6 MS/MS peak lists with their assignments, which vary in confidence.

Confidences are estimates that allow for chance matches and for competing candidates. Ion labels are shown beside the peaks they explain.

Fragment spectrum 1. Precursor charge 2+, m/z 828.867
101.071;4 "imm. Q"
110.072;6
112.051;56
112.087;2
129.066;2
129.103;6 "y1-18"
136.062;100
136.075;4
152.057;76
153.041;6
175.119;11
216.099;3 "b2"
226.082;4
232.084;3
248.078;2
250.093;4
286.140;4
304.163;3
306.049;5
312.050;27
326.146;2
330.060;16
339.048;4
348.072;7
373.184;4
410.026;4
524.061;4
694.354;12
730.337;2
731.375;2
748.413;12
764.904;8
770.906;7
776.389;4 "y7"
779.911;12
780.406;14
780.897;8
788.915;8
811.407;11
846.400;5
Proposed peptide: TNT[Phospho]QNELSQASQQK
Certainty: 35%
Next best: LGDAQNIDET[Phospho]KSER picked at isotope +1 (prob. 20%); TNTQNELSQAS[Phospho]QQK (prob. 15%); TNTQNELS[Phospho]QASQQK (prob. 10%)

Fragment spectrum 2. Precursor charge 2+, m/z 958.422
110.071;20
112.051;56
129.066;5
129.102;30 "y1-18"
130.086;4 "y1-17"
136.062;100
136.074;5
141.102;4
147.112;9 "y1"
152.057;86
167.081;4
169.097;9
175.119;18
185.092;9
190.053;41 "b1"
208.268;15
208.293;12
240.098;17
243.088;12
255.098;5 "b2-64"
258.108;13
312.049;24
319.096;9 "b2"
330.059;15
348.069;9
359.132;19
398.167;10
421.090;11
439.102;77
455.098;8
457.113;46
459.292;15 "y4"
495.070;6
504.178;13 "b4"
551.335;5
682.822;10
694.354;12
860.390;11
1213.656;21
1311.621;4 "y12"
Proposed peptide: [Acetyl]-M[Oxidation]EQGTPSITGSET[Phospho]PSKK
Certainty: 55%
Next best: [Acetyl]-M[Oxidation]EQGTPSITGS[Phospho]ETPSKK (prob. 20%); [Acetyl]-M[Oxidation]EQGTPSIT[Phospho]GSETPSKK (prob. 10%)
The site of the modification is ambiguous.

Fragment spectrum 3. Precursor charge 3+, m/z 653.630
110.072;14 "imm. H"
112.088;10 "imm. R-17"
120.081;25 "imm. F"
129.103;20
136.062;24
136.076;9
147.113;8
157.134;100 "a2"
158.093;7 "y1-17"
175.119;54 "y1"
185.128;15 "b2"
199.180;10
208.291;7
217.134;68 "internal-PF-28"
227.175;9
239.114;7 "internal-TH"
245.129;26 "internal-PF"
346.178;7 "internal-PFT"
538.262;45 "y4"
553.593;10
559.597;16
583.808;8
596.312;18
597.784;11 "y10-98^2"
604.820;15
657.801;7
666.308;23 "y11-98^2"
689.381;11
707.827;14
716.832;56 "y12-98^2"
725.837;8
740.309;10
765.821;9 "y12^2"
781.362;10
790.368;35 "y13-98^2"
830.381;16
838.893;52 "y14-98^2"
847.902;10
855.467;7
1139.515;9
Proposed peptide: AIPFTHTRQS[Phospho]SDFSER
Certainty: 55%
Next best: AIPFTHT[Phospho]RQSSDFSER (prob. 25%); AIPFTHTRQSS[Phospho]DFSER (prob. 20%)
The site of the modification is ambiguous.

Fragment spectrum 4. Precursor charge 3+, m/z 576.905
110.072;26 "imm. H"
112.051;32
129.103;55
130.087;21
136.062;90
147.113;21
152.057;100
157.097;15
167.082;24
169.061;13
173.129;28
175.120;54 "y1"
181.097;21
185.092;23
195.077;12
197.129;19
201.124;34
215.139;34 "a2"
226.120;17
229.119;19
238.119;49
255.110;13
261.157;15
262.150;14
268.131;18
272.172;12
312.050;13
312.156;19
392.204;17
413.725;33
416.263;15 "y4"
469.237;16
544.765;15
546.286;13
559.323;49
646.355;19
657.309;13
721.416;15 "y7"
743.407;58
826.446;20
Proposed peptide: ELTT[Phospho]DSNS[Phospho]PAHAVAR
Certainty: 15%
Next best: ELT[Phospho]TDSNS[Phospho]PAHAVAR (prob. 15%); ELTTDS[Phospho]NS[Phospho]PAHAVAR (prob. 5%); ELT[Phospho]T[Phospho]DSNSPAHAVAR (prob. 5%)
The site of the modification is ambiguous.

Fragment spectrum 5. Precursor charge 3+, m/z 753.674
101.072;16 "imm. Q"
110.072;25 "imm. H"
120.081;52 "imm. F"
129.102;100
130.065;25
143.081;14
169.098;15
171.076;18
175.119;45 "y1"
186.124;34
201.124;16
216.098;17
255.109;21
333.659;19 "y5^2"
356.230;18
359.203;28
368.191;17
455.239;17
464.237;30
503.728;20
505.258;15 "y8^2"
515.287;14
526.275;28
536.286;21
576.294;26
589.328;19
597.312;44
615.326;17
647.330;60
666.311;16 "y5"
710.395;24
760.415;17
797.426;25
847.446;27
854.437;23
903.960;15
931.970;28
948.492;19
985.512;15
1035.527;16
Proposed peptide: SS[Phospho]PLVHERS[Phospho]PFVPAEQYR
Certainty: 30%
Next best: S[Phospho]SPLVHERS[Phospho]PFVPAEQYR (prob. 15%); S[Phospho]S[Phospho]PLVHERSPFVPAEQYR (prob. 15%)
The site of the modification is ambiguous.

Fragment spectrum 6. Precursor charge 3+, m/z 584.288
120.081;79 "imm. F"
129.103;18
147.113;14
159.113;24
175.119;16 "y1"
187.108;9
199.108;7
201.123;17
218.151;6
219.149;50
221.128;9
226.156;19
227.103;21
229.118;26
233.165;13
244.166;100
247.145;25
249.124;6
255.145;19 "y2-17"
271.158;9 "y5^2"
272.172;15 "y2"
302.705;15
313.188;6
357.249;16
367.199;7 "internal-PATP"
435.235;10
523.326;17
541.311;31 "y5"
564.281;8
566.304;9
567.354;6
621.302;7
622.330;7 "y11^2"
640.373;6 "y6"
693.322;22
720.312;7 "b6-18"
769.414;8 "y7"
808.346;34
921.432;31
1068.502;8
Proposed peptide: RAS[Phospho]LETFPEVPATPR
Certainty: 50%
Next best: RASLET[Phospho]FPEVPATPR (prob. 40%)
The site of the modification is ambiguous.

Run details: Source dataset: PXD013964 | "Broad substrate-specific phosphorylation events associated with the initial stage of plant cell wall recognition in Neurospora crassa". Biological source: Neurospora crassa. Digest: trypsin. The data come from Q Exactive.